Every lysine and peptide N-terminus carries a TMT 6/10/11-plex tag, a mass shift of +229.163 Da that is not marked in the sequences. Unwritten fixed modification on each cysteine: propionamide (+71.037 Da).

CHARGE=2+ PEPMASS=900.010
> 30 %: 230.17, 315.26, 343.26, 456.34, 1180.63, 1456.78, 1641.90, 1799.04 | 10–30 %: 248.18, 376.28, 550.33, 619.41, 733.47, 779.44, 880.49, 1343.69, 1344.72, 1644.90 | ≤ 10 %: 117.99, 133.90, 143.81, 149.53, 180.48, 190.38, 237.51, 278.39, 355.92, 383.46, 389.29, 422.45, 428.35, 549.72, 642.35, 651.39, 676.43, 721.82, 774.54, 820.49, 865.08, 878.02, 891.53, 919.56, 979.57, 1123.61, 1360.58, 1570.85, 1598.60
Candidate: IIYGGSVTGATCK
Probability correct: 99%
Mods: only the fixed ones
Calculated monoisotopic mass: 1798.0065 Da
Matched intensity: 73%
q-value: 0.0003
Source protein: Triosephosphate isomerase (Tpi1, P17751)
Residues: 207-219
Precursor neutral mass: 1798.005 Da
Ion assignments:
230.17 → intact tag
315.26 → a1
343.26 → b1
376.28 → y1
428.35 → a2
456.34 → b2
550.33 → y2
619.41 → b3
651.39 → y3
676.43 → b4
779.44 → y5
820.49 → b6
880.49 → y6
919.56 → b7
1123.61 → y9
1180.63 → y10
1343.69 → y11
1456.78 → y12
1799.04 → precursor

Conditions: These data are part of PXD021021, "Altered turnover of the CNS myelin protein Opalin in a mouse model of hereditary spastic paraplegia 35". Source organism: Mus musculus. Sample details: material: brain myelin; mixed conditions: wild type and FA2H knockout at 6, 13 and 17 months. Digest: trypsin. Spectra from LTQ Orbitrap Velos. Note that fragments of known charge are reported as if singly charged.